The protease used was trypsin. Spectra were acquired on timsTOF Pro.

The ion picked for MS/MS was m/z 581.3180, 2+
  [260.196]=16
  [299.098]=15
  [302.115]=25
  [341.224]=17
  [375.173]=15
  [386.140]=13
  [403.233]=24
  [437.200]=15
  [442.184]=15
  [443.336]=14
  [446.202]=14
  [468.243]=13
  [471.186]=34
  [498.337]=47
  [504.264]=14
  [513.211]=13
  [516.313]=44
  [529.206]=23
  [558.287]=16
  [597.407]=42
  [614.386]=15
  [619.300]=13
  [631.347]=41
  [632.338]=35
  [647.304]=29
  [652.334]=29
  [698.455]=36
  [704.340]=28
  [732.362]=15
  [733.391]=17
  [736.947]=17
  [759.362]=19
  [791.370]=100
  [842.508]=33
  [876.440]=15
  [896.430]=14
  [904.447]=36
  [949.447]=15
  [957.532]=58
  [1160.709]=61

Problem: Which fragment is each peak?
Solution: y_4 (498.337), y_5 +V (597.407), y_6 +T (698.455), y_8 +GS (842.508), y_9 +D (957.532), b_3-H2O (302.115), b_8-H2O (759.362)

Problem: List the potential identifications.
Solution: GFDGSTVLIPR [99%]

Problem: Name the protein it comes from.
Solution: Type IV secretory pathway, VirB10 channel protein (CCNA_02504, A0A0H3C993), residues 232 to 242.